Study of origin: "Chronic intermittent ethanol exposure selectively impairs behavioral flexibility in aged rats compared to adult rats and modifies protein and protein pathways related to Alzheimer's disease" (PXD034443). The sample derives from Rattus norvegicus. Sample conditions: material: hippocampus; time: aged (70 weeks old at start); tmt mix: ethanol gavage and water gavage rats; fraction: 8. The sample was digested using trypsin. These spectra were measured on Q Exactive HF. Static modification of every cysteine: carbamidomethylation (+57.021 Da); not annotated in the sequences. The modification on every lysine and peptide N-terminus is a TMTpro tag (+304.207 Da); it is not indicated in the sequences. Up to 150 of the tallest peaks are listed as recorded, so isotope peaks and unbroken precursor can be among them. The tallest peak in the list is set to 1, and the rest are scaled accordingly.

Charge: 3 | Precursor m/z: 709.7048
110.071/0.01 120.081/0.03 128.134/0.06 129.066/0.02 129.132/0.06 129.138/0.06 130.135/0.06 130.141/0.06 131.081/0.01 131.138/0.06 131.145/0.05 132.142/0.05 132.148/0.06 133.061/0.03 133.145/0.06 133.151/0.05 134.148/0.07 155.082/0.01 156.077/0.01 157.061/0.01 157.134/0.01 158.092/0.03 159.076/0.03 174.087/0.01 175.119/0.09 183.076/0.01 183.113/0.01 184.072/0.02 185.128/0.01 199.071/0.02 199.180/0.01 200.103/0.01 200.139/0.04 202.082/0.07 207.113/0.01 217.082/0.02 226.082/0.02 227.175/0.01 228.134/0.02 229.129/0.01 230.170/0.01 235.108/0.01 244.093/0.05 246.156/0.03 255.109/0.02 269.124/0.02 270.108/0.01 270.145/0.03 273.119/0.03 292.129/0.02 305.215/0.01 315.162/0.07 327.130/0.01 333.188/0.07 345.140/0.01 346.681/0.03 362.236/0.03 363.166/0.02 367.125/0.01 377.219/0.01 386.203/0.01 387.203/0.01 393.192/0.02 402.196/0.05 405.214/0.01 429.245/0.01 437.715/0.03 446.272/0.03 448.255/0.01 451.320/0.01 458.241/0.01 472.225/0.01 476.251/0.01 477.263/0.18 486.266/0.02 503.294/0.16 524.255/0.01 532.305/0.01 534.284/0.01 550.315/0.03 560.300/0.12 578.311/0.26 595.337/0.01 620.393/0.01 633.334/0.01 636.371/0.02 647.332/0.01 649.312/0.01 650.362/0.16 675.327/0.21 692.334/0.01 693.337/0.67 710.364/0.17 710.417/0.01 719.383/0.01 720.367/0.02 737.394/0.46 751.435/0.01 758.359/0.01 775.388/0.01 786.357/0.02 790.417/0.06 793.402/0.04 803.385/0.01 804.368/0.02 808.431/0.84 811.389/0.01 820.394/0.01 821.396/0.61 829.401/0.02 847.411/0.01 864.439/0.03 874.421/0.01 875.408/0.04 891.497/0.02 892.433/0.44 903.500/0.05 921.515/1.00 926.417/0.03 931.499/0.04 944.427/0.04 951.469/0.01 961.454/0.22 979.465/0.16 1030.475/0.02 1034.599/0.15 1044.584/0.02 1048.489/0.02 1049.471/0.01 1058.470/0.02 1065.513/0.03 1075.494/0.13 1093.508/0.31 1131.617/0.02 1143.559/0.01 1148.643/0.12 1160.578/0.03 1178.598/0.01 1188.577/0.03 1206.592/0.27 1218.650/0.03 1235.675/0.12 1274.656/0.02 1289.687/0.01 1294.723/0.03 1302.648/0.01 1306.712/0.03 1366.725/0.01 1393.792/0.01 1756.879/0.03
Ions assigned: 175.119 [y1] | 246.156 [y2] | 333.188 [y3] | 446.272 [y4] | 503.294 [y5] | 650.362 [y6] | 737.394 [y7] | 808.431 [y8] | 921.515 [y9] | 1034.599 [y10] | 1148.643 [y11] | 1235.675 [y12] | 1306.712 [y13] | 362.236 [b1] | 477.263 [b2] | 578.311 [b3] | 693.337 [b4] | 821.396 [b5] | 892.433 [b6] | 979.465 [b7] | 1093.508 [b8] | 1206.592 [b9] | 158.092 [y1-NH3] | 229.129 [y2-NH3] | 429.245 [y4-NH3] | 486.266 [y5-NH3] | 633.334 [y6-NH3] | 719.383 [y7-H2O] | 720.367 [y7-NH3] | 790.417 [y8-H2O] | 903.500 [y9-H2O] | 1131.617 [y11-NH3] | 1218.650 [y12-NH3] | 1289.687 [y13-NH3] | 560.300 [b3-H2O] | 675.327 [b4-H2O] | 803.385 [b5-H2O] | 804.368 [b5-NH3] | 874.421 [b6-H2O] | 875.408 [b6-NH3] | 961.454 [b7-H2O] | 1075.494 [b8-H2O] | 1188.577 [b9-H2O] | 1302.648 [b10-NH3] | 550.315 [a3] | 793.402 [a5] | 864.439 [a6] | 951.469 [a7] | 1065.513 [a8] | 1178.598 [a9] | 131.081 [int(AS-CO)] | 157.134 [int(LA-CO)] | 159.076 [int(AS)] | 174.087 [int(SN-CO)] | 184.072 [int(SN-H2O)] | 185.128 [int(LA)] | 199.071 [int(DT-H2O)] | 199.180 [int(IL-CO)] | 200.103 [int(QA)] | 200.139 [int(NI-CO)] | 202.082 [int(SN)] | 207.113 [int(SF-CO)] | 217.082 [int(DT)] | 227.175 [int(IL)] | 228.134 [int(NI)] | 235.108 [int(SF)] | 244.093 [int(DQ)] | 255.109 [int(ASN-H2O)] | 273.119 [int(ASN)] | 292.129 [int(SFG)] | 327.130 [int(TDQ-H2O)] | 345.140 [int(TDQ)] | 363.166 [int(ASFG)] | 386.203 [int(ASNI)] | 405.214 [int(SFGL)] | 120.081 [immonium F] | 305.215 [cleaved tag] | 128.134 [reporter ion] | 129.132 [reporter ion] | 129.138 [reporter ion] | 130.135 [reporter ion] | 130.141 [reporter ion] | 131.138 [reporter ion] | 131.145 [reporter ion] | 132.142 [reporter ion] | 132.148 [reporter ion] | 133.145 [reporter ion] | 133.151 [reporter ion] | 134.148 [reporter ion]
Sequence: GDTDQASNILASFGLSAR - secure, 99%
Chemical formula: C84[13C]7H148N24[15N]2O32
Calculated mass: 2126.0929 Da
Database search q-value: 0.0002
Residues the ladder does not order: none